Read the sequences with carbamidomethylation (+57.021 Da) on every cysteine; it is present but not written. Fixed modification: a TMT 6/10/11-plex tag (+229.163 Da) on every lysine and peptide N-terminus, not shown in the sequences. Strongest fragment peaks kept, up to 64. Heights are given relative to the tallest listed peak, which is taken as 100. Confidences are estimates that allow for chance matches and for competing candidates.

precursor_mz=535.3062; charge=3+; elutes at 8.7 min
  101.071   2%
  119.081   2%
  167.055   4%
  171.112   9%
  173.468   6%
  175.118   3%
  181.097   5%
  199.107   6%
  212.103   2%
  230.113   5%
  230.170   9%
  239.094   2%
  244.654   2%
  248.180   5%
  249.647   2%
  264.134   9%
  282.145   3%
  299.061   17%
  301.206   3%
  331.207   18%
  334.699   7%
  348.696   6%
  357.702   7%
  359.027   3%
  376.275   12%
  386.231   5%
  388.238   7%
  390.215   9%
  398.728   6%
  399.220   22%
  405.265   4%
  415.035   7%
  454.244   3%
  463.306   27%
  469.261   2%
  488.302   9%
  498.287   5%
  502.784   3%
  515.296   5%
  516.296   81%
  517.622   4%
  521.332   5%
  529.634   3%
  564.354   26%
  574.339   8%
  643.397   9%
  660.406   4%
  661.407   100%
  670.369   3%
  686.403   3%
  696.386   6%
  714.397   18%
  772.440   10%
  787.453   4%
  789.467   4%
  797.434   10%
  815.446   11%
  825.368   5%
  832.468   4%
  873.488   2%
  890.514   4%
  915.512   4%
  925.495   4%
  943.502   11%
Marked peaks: 376.28: y1 +K | 463.31: y2 +S | 564.35: y3 +T | 661.41: y4 +P | 331.21: y4++ | 789.47: y5 +Q | 890.51: y6 +T | 301.21: b1 +A | 388.24: b2 +S | 516.30: b3 +Q | 714.40: b5 +PT | 815.45: b6 +T | 943.50: b7 +Q | 643.40: y4-H2O | 772.44: y5-NH3 | 386.23: y5-H2O++ | 873.49: y6-NH3 | 498.29: b3-H2O | 696.39: b5-H2O | 797.43: b6-H2O | 925.50: b7-H2O | 488.30: a3 | 686.40: a5 | 787.45: a6 | 915.51: a7 | 529.63: p-NH3+++ | 171.11: int(PT-CO) | 181.10: int(PT-H2O) | 199.11: int(PT) | 212.10: int(TQ-H2O) | 230.11: int(TQ) | 101.07: imm Q | 230.17: tag ion
Peptide: ASQPTTQPTSK (99%)
Mods: only the fixed ones; Elemental formula: C63[13C]8H120N16[15N]2O23; Theoretical neutral mass: 1602.8983 Da; Error: -0.9 ppm; Backbone bonds with an ion: 9 of 10; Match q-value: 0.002; From protein: mRNA decay factor PAT1 domain-containing protein (CTHT_0037140, G0S7Q2); Position in protein: 101-111; Species: Chaetomium thermophilum; Observed mass: 1602.897 Da; Stretches of unproven order: P4-T5

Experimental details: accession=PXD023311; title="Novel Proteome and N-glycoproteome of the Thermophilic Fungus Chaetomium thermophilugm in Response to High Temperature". Origin (species): Thermochaetoides thermophila. Recorded for this sample: strain: CGMCC 3.17990; material: mycelium; medium: CCM medium; time: 3 days growth; temperature: 30, 50 and 55 °C mixed in one TMT set; fraction: 7. Digestion of the proteins employed trypsin. Instrument and fragmentation method: Q Exactive Plus, HCD.